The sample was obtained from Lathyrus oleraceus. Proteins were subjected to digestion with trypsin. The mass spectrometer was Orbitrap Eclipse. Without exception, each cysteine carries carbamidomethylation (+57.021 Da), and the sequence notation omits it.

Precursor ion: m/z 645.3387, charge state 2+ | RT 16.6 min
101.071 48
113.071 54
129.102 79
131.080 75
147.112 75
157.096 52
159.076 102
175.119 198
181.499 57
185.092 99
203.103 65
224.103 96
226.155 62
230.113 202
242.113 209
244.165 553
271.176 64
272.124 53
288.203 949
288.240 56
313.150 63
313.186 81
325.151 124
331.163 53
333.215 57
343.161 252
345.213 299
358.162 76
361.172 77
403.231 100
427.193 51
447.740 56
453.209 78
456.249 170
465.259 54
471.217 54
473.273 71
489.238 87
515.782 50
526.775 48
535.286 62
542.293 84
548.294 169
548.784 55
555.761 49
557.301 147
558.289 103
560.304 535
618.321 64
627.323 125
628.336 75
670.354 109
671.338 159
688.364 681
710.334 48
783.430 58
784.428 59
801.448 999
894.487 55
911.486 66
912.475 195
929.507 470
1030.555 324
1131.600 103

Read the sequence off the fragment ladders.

The precursor ion at m/z 645.3387 carries charge 2+, so its neutral mass is 1288.663 Da.

From the C-terminus, the y series, with water plus one proton (19.018) as its origin:
y1 147.112: +128.094 = K
y2 244.165: +97.053 = P
y3 345.213: +101.048 = T
y4 473.273: +128.060 = Q
y5 560.304: +87.031 = S
y6 688.364: +128.060 = Q
y7 801.448: +113.084 = L/I
y8 929.507: +128.059 = Q
y9 1030.555: +101.048 = T
y10 1131.600: +101.045 = T
Step from the final y ion to the whole peptide (MH+): 158.07 = a gap that may be A + S, or G + T (this step gives no order)

b series, reading in from the N-terminus, initial value a proton (1.007):
b2 159.076: +158.069 = a gap that may be A + S, or G + T (this step gives no order)
b4 361.172: +202.096 = a gap that may be A + M, or T + T (this step gives no order)

These steps get as far as (158.069 Da)TTQLQSQTPK, leaving the gaps open. Read L as L or I.

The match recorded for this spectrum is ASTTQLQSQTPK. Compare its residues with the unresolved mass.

158.069 Da is AS, whose residues add up to 158.069.
Total: 1288.662 Da calculated, 1288.663 Da from the precursor.

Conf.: 99%
Peaks accounted for: y7 at 801.448; y6 at 688.364; y2 at 244.165; y5 at 560.304; y8 at 929.507; y9 at 1030.555; y3 at 345.213; b4-H2O at 343.161; b3-H2O at 242.113; internal TQ at 230.113; y8-NH3 at 912.475; y4-NH3 at 456.249; y6-NH3 at 671.338; y10-H2O 2+ at 557.301; y6-H2O at 670.354; y10 at 1131.600; b2 at 159.076; internal TT-H2O at 185.092; y5-H2O at 542.293; y1-H2O at 129.102; b4 at 361.172; a2 at 131.080; y1 at 147.112; y4 at 473.273; internal TT at 203.103; internal TTQ-H2O at 313.150; y2-H2O at 226.155; y7-NH3 at 784.428; y7-H2O at 783.430; y8 2+ at 465.259; b5-H2O at 471.217; internal TTQ at 331.163; y9 2+ at 515.782; immonium Q at 101.071